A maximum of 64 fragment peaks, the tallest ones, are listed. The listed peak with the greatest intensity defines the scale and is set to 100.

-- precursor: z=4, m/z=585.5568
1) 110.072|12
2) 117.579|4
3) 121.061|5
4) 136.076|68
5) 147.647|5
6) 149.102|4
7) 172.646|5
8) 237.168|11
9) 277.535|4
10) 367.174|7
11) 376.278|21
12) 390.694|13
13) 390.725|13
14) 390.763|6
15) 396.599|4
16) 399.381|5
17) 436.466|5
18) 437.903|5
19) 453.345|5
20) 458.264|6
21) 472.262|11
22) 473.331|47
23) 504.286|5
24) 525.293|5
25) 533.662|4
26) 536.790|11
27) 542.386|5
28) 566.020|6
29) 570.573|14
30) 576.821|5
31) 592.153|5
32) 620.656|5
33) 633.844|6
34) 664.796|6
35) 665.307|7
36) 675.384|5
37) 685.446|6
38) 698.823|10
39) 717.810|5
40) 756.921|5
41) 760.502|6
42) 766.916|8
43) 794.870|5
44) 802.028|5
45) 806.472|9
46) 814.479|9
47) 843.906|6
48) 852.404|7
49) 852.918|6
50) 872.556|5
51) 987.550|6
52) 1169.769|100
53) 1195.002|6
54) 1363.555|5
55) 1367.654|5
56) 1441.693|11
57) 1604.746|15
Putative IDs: {"HTQPYTVYSNHLYVYPK[+229.1629]": "99%"}
Molecular formula: C108[13C]4H160N25[15N]O29
Calculated monoisotopic mass: 2338.1949 Da
Intensity explained: 37%
Backbone bonds with an ion: 9 of 16
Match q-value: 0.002
Protein match: Dedicator of cytokinesis protein 9 (Dock9, Q8BIK4)
Species: Mus musculus
Order not fixed by the main ion series: H1-Q3, P4-V7, S9-H11
Ions assigned:
1) 110.072|12 "immonium H"
2) 117.579|4 "?"
3) 121.061|5 "?"
4) 136.076|68 "immonium Y"
5) 147.647|5 "?"
6) 149.102|4 "?"
7) 172.646|5 "?"
8) 237.168|11 "y(2)++"
9) 277.535|4 "?"
10) 367.174|7 "b(3)"
11) 376.278|21 "y(1)"
12) 390.694|13 "?"
13) 390.725|13 "?"
14) 390.763|6 "?"
15) 396.599|4 "?"
16) 399.381|5 "?"
17) 436.466|5 "?"
18) 437.903|5 "?"
19) 453.345|5 "?"
20) 458.264|6 "?"
21) 472.262|11 "?"
22) 473.331|47 "y(2)"
23) 504.286|5 "?"
24) 525.293|5 "?"
25) 533.662|4 "?"
26) 536.790|11 "?"
27) 542.386|5 "?"
28) 566.020|6 "?"
29) 570.573|14 "?"
30) 576.821|5 "?"
31) 592.153|5 "?"
32) 620.656|5 "?"
33) 633.844|6 "?"
34) 664.796|6 "b(11)++"
35) 665.307|7 "?"
36) 675.384|5 "y(9)++"
37) 685.446|6 "?"
38) 698.823|10 "?"
39) 717.810|5 "?"
40) 756.921|5 "y(10)++"
41) 760.502|6 "?"
42) 766.916|8 "?"
43) 794.870|5 "?"
44) 802.028|5 "?"
45) 806.472|9 "?"
46) 814.479|9 "?"
47) 843.906|6 "b(14)-NH3++"
48) 852.404|7 "b(14)++"
49) 852.918|6 "?"
50) 872.556|5 "?"
51) 987.550|6 "?"
52) 1169.769|100 "?"
53) 1195.002|6 "?"
54) 1363.555|5 "?"
55) 1367.654|5 "?"
56) 1441.693|11 "b(12)"
57) 1604.746|15 "b(13)"

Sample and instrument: Sample from Mus musculus. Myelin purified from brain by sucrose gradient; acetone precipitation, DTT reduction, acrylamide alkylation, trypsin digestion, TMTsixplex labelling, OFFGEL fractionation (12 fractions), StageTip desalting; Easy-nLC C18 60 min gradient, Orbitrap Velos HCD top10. The sample: material: brain myelin; mixed conditions: wild type and FA2H knockout at 6, 13 and 17 months. The digesting enzyme was trypsin. Spectrometer: LTQ Orbitrap Velos. The peak lists were processed by MaxQuant, which moves fragments of known charge to their 1+ m/z.